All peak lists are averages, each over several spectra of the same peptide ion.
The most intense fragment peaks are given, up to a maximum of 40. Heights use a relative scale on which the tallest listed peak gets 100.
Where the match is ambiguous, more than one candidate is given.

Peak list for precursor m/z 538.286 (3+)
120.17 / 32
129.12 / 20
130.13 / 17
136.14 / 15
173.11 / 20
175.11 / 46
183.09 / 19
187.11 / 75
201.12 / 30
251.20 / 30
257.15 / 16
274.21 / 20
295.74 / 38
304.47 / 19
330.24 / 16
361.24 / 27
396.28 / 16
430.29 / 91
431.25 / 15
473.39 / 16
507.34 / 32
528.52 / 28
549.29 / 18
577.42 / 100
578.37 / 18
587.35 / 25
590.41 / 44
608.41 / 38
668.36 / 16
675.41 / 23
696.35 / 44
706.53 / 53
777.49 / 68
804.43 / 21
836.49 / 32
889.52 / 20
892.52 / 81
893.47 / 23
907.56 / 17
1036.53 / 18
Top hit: HLQQTLDAEFGVVR
Estimated probability: 0.99
Modified residues: none; Elemental formula: C71H113N21O22; Calculated monoisotopic mass: 1611.8369 Da; Backbone bonds with an ion: 11 of 13; Order not shown by the fragments: H1-L2
Ions assigned: y1 175.11 | y2 274.21 | y3(2+) 187.11 | y4 430.29 | y5 577.42 | y6 706.53 | y7 777.49 | y8 892.52 | b2 251.20 | b4 507.34 | b5 608.41 | b7 836.49 | b8 907.56 | b9 1036.53 | y2-NH3 257.15 | b5-H2O 590.41 | b8-H2O 889.52 | b3-H2O or b6(2+) 361.24 | immonium F 120.17 | y4+i 431.25 | y5+i 578.37 | y8+i 893.47

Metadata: Sample from Zea mays. These are HCD spectra. Fragment m/z values are accurate only to about 0.5.